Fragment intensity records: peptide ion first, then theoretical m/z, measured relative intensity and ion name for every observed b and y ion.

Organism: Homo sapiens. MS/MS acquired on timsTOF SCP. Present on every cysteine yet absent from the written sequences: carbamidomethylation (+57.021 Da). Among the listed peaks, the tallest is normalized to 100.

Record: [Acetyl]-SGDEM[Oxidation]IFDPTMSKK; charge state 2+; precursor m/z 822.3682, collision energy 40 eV
275.21; I=55 "y2"
362.24; I=11 "y3"
431.14; I=39 "b4"
493.28; I=28 "y4"
578.18; I=84 "b5"
594.33; I=31 "y5"
691.26; I=27 "b6"
691.38; I=48 "y6"
806.41; I=100 "y7"
953.48; I=6 "y8"
1066.56; I=31 "y9"

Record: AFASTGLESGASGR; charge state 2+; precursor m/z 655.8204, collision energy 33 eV
290.15; I=100 "b3"
377.18; I=96 "b4"
447.23; I=78 "y5"
534.26; I=83 "y6"
535.25; I=63 "b6"
663.31; I=62 "y7"
776.39; I=72 "y8"
777.38; I=58 "b8"
833.41; I=46 "y9"
934.46; I=31 "y10"
1021.49; I=31 "y11"

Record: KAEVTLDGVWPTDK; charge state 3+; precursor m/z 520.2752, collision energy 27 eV
363.19; I=14 "y3"
428.25; I=44 "b4"
460.24; I=100 "y4"
529.30; I=35 "b5"
550.29; I=8 "b10++"
642.38; I=32 "b6"
646.32; I=29 "y5"
649.34; I=4 "b12++"
745.39; I=18 "y6"
757.41; I=23 "b7"
802.41; I=35 "y7"
814.43; I=48 "b8"
913.50; I=29 "b9"
917.44; I=20 "y8"

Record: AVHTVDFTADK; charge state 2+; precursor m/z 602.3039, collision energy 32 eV
333.18; I=56 "y3"
409.22; I=99 "b4"
581.29; I=100 "y5"
623.31; I=39 "b6"
696.32; I=45 "y6"
871.43; I=62 "b8"
896.44; I=98 "y8"